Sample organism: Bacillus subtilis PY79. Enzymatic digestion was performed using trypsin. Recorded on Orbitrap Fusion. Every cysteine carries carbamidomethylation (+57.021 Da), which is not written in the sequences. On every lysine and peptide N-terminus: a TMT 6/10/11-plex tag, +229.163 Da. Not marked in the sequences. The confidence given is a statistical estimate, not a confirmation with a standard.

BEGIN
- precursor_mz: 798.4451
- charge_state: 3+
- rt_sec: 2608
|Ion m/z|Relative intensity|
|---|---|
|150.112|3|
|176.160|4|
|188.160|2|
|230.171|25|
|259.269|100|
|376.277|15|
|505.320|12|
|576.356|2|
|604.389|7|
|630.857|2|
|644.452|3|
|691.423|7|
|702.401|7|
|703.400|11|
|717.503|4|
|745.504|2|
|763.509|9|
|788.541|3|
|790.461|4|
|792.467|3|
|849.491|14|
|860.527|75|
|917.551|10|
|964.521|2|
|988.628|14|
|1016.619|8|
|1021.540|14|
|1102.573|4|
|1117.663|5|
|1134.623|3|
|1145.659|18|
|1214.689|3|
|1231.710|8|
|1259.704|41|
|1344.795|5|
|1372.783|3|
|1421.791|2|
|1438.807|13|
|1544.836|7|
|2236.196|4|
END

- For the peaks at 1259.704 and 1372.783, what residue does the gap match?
  The gap is 113.079, which matches leucine or isoleucine (L/I), residue mass 113.084.

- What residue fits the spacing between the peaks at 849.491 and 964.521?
  The residue mass of aspartate (D) is 115.027, which matches the gap of 115.030.

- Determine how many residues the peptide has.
  17 residues in total.

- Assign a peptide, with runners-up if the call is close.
  GKTDGVENIGDGTSVEK, 99%

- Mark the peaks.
  230.171: intact tag; 376.277: y1; 505.320: y2; 604.389: y3; 644.452: b2; 691.423: y4; 717.503: a3; 745.504: b3; 792.467: y5; 849.491: y6; 860.527: b4; 917.551: b5; 964.521: y7; 988.628: a6; 1016.619: b6; 1021.540: y8; 1117.663: a7; 1134.623: y9; 1145.659: b7; 1231.710: a8; 1259.704: b8; 1344.795: a9; 1372.783: b9; 1544.836: b11

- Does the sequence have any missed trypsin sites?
  1 in total, after K2.

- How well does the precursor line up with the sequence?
  Error in ppm: +3.4 (calculated m/z 798.4424).